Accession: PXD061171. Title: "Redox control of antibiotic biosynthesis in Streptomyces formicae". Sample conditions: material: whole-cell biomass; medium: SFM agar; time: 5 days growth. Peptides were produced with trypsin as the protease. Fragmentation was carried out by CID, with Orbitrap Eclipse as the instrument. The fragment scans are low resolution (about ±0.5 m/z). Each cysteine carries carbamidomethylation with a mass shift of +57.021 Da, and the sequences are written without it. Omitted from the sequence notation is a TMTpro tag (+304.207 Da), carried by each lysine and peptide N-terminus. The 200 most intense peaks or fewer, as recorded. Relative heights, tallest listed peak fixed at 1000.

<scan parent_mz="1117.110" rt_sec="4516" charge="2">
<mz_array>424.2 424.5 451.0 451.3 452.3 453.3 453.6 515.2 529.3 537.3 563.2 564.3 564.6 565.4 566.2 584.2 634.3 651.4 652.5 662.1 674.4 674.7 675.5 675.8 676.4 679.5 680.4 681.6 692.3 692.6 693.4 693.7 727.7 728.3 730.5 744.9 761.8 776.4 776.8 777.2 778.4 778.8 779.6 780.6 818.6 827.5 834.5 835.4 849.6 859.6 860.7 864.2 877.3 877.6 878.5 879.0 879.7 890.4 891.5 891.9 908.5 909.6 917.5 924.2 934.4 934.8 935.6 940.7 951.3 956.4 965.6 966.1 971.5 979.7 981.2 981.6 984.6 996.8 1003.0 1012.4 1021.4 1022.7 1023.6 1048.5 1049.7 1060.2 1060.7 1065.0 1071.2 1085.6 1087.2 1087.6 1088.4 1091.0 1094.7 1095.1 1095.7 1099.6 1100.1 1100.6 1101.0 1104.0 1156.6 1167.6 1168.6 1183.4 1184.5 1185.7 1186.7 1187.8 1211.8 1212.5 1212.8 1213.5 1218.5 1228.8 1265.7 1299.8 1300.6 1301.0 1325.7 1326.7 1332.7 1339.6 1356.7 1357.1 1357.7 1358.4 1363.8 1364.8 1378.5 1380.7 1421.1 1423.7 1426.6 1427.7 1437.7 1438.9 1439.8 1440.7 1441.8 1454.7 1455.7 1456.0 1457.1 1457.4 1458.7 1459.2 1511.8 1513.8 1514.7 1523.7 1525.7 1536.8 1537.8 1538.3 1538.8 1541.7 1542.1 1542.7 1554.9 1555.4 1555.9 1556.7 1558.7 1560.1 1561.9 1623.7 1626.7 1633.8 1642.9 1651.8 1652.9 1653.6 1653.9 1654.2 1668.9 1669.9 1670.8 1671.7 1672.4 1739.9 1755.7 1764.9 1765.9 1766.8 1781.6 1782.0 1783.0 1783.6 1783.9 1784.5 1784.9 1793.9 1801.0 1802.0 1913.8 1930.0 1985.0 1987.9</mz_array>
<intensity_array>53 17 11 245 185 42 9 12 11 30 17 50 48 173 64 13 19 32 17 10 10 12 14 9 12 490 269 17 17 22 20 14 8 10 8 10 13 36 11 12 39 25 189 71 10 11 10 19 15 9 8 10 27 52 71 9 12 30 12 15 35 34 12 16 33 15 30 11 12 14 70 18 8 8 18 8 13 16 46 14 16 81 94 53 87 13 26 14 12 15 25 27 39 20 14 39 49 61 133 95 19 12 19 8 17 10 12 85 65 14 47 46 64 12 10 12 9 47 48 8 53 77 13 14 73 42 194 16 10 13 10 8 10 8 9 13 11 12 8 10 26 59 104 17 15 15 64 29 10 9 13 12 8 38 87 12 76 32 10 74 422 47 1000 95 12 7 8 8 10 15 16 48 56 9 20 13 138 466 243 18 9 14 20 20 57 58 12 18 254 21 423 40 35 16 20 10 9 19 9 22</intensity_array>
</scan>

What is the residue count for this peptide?
The peptide is 14 residues long.

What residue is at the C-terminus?
Lysine (K)

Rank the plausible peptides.
FLNPTGNYNESQIK
Est. probability: 0.99
Next best: none

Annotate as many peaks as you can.
679.5  b3
1669.9  b12
1554.9  y11
680.4  b3 isotope
1783.0  b13
451.3  y1
1670.8  b12 isotope
779.6  y4
565.4  b2
1668.9  y12
1537.8  y11-NH3
1185.7  y7
1022.7  y6
1356.7  y9
780.6  y4 isotope
1186.7  y7 isotope
566.2  b2 isotope
1454.7  b10
1766.8  b13-NH3 isotope
1765.9  b13-NH3
1652.9  b12-NH3
1325.7  b9
1048.5  b7
877.6  b5
1300.6  y8 isotope
564.6  y2
1211.8  b8
1299.8  y8
1536.8  y11-H2O
776.4  b4
908.5  y5
1541.7  b11
651.4  a3
692.6  y3

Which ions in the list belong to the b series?
b2, b3, b4, b5, b7, b8, b9, b10, b11, b12 and b13.

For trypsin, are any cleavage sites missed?
Missed sites: 0.

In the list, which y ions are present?
y1, y2, y3, y4, y5, y6, y7, y8, y9, y11 and y12.

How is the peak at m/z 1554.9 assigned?
At m/z 1554.9 the ion is y11, which denotes the last 11 residues (PTGNYNESQIK), charge 1+.